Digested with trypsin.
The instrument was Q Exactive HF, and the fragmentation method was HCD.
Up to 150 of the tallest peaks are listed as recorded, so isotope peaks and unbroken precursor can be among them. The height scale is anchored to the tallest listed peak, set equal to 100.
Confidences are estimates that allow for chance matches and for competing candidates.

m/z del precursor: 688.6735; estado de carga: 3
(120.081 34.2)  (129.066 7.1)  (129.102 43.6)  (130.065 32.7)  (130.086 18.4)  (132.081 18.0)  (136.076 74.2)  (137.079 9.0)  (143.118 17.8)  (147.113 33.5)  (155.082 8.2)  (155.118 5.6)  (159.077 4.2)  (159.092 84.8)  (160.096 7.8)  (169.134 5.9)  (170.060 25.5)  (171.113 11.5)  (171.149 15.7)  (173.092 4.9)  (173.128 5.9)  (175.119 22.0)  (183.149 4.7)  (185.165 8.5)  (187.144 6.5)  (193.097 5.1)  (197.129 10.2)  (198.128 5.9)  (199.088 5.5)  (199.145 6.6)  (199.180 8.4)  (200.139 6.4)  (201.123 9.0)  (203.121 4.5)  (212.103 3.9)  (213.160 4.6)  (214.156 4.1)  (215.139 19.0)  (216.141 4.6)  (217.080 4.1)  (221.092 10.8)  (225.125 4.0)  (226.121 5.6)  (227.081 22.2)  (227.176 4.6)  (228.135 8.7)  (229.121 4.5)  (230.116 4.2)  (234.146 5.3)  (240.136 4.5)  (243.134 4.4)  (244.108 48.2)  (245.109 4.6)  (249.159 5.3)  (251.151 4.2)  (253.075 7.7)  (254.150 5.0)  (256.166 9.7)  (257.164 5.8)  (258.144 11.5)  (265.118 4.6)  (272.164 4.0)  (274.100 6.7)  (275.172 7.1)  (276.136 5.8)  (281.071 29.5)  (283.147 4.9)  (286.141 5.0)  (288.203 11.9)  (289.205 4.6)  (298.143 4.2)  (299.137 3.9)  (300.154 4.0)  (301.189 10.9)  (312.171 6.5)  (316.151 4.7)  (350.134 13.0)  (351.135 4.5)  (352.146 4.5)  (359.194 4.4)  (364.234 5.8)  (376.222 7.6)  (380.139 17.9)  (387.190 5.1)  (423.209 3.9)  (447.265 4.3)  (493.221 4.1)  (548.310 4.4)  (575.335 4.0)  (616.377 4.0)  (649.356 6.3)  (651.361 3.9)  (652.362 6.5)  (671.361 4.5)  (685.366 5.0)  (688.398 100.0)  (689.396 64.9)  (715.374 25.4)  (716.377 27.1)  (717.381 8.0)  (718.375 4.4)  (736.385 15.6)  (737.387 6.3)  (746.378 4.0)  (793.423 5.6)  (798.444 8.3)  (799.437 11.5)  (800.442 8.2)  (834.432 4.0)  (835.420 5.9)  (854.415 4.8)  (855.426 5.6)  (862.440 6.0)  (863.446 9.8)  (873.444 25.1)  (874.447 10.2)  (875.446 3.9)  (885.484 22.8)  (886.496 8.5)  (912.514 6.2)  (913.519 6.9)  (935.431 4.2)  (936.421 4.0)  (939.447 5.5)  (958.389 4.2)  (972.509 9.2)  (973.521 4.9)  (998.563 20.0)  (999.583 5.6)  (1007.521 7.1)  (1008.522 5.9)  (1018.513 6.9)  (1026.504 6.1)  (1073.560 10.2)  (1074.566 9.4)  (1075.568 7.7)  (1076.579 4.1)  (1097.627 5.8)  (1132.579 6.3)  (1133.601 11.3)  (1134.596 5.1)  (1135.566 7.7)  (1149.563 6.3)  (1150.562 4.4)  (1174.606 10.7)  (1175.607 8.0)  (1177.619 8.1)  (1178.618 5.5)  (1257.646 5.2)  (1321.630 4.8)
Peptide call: WGITDGLM[Oxidation]TTVHSTTATQK
Confidence in the match: confident, 99%
PTMs: oxidation on M8 | Theoretical neutral mass: 2062.9994 Da | Bond coverage: 14 of 18 | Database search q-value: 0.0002 | Measured neutral mass: 2062.999 Da
Annotated peaks: 129.10 = y1-H2O, 130.09 = y1-NH3, 147.11 = y1, 159.09 = imm(W), 160.10 = imm(W) M+1, 244.11 = b2, 245.11 = b2 M+1, 258.14 = y2-NH3, 275.17 = y2, 286.14 = int(DGL), 359.19 = y3-NH3, 376.22 = y3, 387.19 = int(GITD), 548.31 = y5, 649.36 = y6, 718.38 = y7-H2O, 736.39 = y7, 737.39 = y7 M+1, 746.38 = y14^2, 854.42 = y16^2, 855.43 = y8-H2O, 873.44 = y8, 874.45 = y8 M+1, 875.45 = y8 M+2, 972.51 = y9, 973.52 = y9 M+1, 1073.56 = y10, 1074.57 = y10 M+1, 1075.57 = y10 M+2, 1076.58 = y10 M+3, 1174.61 = y11, 1175.61 = y11 M+1, 1257.65 = y12-CH4SO, 1321.63 = y12